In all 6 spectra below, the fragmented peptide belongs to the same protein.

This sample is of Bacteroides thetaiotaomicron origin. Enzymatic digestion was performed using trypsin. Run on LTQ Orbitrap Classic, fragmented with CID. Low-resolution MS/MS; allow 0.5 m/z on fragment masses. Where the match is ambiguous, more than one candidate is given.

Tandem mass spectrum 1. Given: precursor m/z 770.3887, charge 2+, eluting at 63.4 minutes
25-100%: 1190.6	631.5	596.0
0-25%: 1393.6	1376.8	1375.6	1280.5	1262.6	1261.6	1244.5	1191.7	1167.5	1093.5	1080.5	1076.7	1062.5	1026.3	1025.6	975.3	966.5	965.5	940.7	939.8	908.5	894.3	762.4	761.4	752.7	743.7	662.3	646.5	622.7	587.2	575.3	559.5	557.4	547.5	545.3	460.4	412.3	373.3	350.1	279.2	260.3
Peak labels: 596.0 [y11++], 631.5 [y12++], 1190.6 [y11], 965.5 [y9], 460.4 [y4], 1393.6 [b13], 908.5 [y8], 646.5 [y6], 1080.5 [b10], 1261.6 [y12], 279.2 [b2], 575.3 [b5], 1191.7 [y11 13C], 1375.6 [b13-H2O], 350.1 [b3], 894.3 [b8], 1280.5 [b12], 1093.5 [y10], 966.5 [y9 13C], 1062.5 [b10-H2O], 1167.5 [b11], 373.3 [y3]
Likeliest peptide: YDAPQGFDSVSLLK (firm)

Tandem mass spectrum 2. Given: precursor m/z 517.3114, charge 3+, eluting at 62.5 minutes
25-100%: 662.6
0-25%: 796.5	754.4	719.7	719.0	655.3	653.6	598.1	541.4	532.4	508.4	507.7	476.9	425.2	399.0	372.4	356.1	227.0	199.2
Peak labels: 662.6 [y12++], 399.0 [y7++ or y11+++], 653.6 [y12-H2O++], 598.1 [y11++ or b5], 227.0 [b2], 719.0 [y13++], 476.9 [y9++], 199.2 [a2], 796.5 [y7], 541.4 [y10++], 754.4 [b7], 655.3 [b6]
Likeliest peptide: IIELEGVPVLDPKK (firm)

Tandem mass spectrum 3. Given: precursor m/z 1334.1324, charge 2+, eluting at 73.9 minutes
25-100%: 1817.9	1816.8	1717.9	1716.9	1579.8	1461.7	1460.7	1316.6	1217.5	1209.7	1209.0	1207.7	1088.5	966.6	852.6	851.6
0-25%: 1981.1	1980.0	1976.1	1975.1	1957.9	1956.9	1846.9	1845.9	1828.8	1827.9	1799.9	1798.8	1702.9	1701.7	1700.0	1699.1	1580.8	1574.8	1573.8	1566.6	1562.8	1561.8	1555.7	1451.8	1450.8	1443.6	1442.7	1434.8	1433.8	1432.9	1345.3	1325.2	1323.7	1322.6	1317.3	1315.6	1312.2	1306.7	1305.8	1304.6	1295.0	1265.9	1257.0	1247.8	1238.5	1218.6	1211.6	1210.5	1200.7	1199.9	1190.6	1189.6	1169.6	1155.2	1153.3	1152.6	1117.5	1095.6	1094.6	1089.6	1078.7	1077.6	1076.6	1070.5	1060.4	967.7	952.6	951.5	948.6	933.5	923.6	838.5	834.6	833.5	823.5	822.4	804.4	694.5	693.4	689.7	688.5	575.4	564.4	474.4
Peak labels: 851.6 [y7], 1816.8 [b15], 1460.7 [b12], 1207.7 [y10], 1209.0 [y20++], 1817.9 [b15 13C], 1217.5 [b10], 1716.9 [y14], 1088.5 [b9], 1717.9 [y14 13C], 1461.7 [b12 13C], 966.6 [y8], 1579.8 [y13], 852.6 [y7 13C], 1322.6 [y11], 1701.7 [b14], 951.5 [b8], 1265.9 [y21++], 1450.8 [y12], 1573.8 [b13], 1580.8 [y13 13C], 1094.6 [y9], 1845.9 [y15], 1980.0 [b16], 822.4 [b7], 1218.6 [b10 13C], 1702.9 [b14 13C], 1561.8 [y13-H2O], 688.5 [y6], 1975.1 [y16], 1846.9 [y15 13C], 1798.8 [b15-H2O], 1981.1 [b16 13C], 1574.8 [b13 13C], 1827.9 [y15-H2O], 693.4 [b6], 1451.8 [y12 13C], 1976.1 [y16 13C], 967.7 [y8 13C], 1089.6 [b9 13C], 1799.9 [b15-H2O 13C], 1323.7 [y11 13C], 1077.6 [y9-NH3], 575.4 [y5], 1304.6 [y11-H2O], 1095.6 [y9 13C], 1956.9 [y16-H2O], 1442.7 [b12-H2O], 952.6 [b8 13C], 1828.8 [y15-H2O 13C], 1325.2 [parent-H2O++], 1152.6 [y19++], 564.4 [b5], 833.5 [y7-H2O], 1070.5 [b9-H2O], 1076.6 [y9-H2O], 474.4 [y4], 933.5 [b8-H2O], 823.5 [b7 13C], 1555.7 [b13-H2O], 694.5 [b6 13C], 804.4 [b7-H2O], 689.7 [y6 13C], 1078.7 [y9-NH3 13C]
Likeliest peptide: HILAEEEEHEQDLQDYLTDIAR (firm)

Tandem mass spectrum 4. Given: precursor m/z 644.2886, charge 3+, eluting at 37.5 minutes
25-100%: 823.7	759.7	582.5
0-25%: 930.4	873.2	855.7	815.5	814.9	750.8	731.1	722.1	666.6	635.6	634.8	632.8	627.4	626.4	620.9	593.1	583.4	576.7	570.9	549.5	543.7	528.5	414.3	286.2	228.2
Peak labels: 759.7 [y12++], 823.7 [y13++], 582.5 [y14+++], 873.2 [y14++], 543.7 [y13-H2O+++ or y13-NH3+++], 666.6 [y10++], 731.1 [y11++], 549.5 [y13+++], 620.9 [y15+++], 593.1 [y9++]
Likeliest peptide: ADVQGEFEEHAEEERR (firm)

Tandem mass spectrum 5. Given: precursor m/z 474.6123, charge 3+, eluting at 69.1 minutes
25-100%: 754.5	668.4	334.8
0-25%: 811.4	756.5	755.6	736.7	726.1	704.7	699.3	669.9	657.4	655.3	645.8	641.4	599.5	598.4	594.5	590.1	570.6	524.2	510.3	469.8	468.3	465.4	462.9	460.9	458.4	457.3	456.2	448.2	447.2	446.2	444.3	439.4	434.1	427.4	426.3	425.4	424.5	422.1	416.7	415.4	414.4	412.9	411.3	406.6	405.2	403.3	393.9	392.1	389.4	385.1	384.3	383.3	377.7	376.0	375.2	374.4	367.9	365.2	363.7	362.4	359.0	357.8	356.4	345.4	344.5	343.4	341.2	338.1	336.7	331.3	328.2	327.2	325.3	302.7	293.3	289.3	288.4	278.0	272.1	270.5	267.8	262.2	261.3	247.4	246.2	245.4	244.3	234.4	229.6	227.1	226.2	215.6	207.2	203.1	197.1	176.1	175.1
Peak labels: 334.8 [y6++], 754.5 [b7], 668.4 [y6], 244.3 [y2], 377.7 [b7++], 598.4 [b5 or y11++], 755.6 [b7 13C]
Likeliest peptide: IIELEGVPVLDPK (firm)

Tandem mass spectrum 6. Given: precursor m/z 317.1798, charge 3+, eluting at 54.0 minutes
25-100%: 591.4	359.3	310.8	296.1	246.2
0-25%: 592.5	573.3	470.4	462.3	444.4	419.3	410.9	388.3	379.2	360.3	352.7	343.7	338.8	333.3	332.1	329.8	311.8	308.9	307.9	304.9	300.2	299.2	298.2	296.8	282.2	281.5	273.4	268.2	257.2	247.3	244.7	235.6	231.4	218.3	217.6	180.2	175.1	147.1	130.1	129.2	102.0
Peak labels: 246.2 [y2], 359.3 [y3], 296.1 [b4++], 591.4 [b4], 352.7 [b5++], 180.2 [y3++], 462.3 [b3], 470.4 [y4-H2O], 343.7 [b5-H2O++], 175.1 [y1], 298.2 [b2-NH3], 592.5 [b4 13C], 235.6 [y4-H2O++], 360.3 [y3 13C]
Likeliest peptide: KWFELAR (firm)

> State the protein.
Ferritin (BatF92_03190, A0A0P0EWR5).

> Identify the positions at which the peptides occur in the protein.
ADVQGEFEEHAEEERR (49-64), IIELEGVPVLDPK (73-85), IIELEGVPVLDPKK (73-86), KWFELAR (86-92), YDAPQGFDSVSLLK (95-108), HILAEEEEHEQDLQDYLTDIAR (141-162).

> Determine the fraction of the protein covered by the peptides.
Out of 170 residues, 72; that is 42%.